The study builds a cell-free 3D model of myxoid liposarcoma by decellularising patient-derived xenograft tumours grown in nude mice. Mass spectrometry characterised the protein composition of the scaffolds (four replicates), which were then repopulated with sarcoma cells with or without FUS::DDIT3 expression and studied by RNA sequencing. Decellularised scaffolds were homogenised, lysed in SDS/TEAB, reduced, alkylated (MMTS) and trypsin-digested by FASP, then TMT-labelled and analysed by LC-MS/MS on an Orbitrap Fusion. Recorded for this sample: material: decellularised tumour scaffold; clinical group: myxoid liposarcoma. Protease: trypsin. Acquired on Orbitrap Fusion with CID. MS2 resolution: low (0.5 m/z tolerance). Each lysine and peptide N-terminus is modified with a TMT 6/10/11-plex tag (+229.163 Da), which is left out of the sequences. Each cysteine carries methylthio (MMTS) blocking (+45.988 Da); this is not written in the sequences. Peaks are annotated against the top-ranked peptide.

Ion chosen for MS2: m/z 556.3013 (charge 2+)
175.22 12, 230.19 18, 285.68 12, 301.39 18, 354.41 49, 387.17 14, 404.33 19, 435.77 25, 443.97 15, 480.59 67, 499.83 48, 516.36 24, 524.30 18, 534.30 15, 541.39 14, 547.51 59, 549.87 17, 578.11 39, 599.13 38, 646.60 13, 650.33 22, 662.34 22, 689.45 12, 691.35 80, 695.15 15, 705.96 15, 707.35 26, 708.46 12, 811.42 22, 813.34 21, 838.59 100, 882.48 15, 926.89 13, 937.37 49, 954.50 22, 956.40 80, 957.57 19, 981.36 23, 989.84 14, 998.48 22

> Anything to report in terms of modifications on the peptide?
None.

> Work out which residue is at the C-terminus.
Arginine (R)

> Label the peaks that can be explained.
175.22: y1
301.39: b1
404.33: y3-NH3
534.30: y4
547.51: prec-H2O++
578.11: b3
662.34: y5
691.35: b4
811.42: y6
838.59: b5
937.37: b6

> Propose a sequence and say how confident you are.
{"ACQIFVR": 0.99}

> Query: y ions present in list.
y1, y4, y5 and y6.

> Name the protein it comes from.
Heterogeneous nuclear ribonucleoprotein M (HNRNPM, P52272), residues 652 to 658.